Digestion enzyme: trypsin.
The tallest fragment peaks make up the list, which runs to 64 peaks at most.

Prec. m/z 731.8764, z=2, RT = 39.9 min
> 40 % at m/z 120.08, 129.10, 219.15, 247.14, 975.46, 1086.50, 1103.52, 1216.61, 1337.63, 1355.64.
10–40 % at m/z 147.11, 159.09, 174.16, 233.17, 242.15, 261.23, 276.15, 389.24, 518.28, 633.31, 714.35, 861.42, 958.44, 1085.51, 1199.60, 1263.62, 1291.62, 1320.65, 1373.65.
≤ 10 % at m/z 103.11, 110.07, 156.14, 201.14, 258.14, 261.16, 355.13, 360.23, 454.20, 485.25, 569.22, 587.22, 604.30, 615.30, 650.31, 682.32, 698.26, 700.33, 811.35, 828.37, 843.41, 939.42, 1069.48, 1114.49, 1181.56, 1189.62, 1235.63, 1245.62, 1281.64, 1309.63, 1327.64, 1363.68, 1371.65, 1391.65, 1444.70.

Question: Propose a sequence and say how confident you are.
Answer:
- VFLQNEVDEIEK (prob. 99%)

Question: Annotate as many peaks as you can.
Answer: y8+ = 975.46; a2+ = 219.15; b2+ = 247.14; Imm-F = 120.08; y10+ = 1216.61; y9-NH3+ = 1086.50; y1-H2O+ = 129.10; y9+ = 1103.52; y5+ = 633.31; y7+ = 861.42; y9-H2O+ = 1085.51; b6-NH3+ = 714.35; LQ internal = 242.15; y4+ = 518.28; FL-CO internal = 233.17; y1+ = 147.11; y2+ = 276.15; y3+ = 389.24; y8-NH3+ = 958.44; y2-H2O+ = 258.14; b3+ = 360.23; y11+ = 1363.68; FL internal = 261.16; y5-H2O+ = 615.30; y7-H2O+ = 843.41

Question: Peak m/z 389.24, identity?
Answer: Identity of m/z 389.24: y3+ - the last 3 residues (IEK), charge 1+.

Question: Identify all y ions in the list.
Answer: y1, y2, y3, y4, y5, y7, y8, y9, y10 and y11.

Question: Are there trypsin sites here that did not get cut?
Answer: No, none.

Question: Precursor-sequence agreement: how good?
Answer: theoretical_mz=731.8748; error=+2.1 ppm.